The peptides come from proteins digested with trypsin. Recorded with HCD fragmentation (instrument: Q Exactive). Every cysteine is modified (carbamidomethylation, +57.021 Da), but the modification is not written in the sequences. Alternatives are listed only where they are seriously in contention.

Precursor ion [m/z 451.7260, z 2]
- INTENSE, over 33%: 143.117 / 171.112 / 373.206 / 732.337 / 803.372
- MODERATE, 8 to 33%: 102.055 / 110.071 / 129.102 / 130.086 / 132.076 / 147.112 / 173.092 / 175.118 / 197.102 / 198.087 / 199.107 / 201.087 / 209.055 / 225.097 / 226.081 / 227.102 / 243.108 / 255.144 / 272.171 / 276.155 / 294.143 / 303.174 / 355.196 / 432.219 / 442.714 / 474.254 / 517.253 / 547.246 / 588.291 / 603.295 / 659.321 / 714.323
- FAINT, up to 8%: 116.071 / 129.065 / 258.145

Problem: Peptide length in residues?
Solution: A total of 8 residues.

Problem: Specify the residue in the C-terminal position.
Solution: Residue: lysine (K).

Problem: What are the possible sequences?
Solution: VAEETPEK - almost certain

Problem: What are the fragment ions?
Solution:
y3+ 373.206
a2+ 143.117
b2+ 171.112
y7+ 803.372
y6+ 732.337
y1+ 147.112
int. PE 227.102
y4+ 474.254
y1-H2O+ 129.102
y6-H2O+ 714.323
int. TP 199.107
y2+ 276.155
y5+ 603.295
y1-NH3+ 130.086
y3-H2O+ 355.196
int. AE 201.087
int. AE-CO 173.092
E immonium 102.055
y2-H2O+ 258.145

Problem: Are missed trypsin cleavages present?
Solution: No missed sites.

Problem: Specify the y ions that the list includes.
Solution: y1, y2, y3, y4, y5, y6 and y7.